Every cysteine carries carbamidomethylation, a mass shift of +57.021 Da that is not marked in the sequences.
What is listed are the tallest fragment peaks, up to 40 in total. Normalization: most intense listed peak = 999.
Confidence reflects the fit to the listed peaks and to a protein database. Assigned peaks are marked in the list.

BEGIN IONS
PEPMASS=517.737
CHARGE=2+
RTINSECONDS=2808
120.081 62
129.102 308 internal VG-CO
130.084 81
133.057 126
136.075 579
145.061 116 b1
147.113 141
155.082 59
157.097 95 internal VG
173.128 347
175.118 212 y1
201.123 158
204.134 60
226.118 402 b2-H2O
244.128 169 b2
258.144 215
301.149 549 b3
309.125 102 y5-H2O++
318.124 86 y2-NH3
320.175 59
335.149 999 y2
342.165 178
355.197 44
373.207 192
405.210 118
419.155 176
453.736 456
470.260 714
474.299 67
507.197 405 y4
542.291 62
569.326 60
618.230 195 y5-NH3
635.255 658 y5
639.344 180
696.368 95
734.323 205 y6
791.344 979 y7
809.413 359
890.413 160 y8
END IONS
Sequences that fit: {"(+43.01)-TVGVQGDCR": "highly likely"}
Modified residues: carbamylation on the N-terminus | Formula: C39H67N15O16S | Bond coverage: 7 of 8 | Measured neutral mass: 1033.459 Da

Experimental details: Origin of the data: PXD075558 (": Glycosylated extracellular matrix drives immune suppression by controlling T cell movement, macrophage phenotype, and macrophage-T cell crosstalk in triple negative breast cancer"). The sample material stems from Homo sapiens. Digestion of the proteins employed trypsin. Which instrument? Q Exactive.